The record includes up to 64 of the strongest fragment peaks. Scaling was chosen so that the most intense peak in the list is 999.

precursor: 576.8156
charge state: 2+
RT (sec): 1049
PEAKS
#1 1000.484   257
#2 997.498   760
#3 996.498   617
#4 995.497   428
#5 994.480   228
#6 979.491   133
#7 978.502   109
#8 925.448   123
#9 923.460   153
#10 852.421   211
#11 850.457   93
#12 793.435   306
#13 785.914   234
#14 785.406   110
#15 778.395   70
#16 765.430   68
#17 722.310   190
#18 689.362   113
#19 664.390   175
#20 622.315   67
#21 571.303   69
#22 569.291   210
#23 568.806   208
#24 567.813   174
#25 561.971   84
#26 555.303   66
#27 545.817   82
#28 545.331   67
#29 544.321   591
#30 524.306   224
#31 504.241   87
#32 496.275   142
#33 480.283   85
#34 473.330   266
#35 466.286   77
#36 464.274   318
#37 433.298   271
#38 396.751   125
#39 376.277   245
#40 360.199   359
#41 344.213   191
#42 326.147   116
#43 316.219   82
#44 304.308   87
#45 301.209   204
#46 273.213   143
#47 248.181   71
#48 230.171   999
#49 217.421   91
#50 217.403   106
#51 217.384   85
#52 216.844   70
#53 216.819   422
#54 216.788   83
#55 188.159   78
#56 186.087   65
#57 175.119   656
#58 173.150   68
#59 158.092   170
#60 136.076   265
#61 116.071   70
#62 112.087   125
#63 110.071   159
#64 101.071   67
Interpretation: [+229.1629]-AYSIENAR
P(correct): 90%
Calculated monoisotopic mass: 1151.6138 Da
Cleavages seen: 5 of 7
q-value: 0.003
Observed mass: 1151.617 Da
Ions assigned:
y1 175.12
y3 360.20
y6 689.36
y7 852.42
b1 301.21
b2 464.27
b4 664.39
b5 793.44
b7 978.50
y1-NH3 158.09
a1 273.21
precursor-H2O 2+ 567.81
immonium R-NH3 112.09
immonium Y 136.08
cleaved tag 230.17

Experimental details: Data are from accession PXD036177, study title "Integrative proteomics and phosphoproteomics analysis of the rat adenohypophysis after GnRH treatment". Sample from Rattus norvegicus. Experimental condition: material: adenohypophysis; multiplexed conditions: negative control and GnRH (gonadorelin) treated. The protease here was trypsin. Acquired on Q Exactive HF with HCD.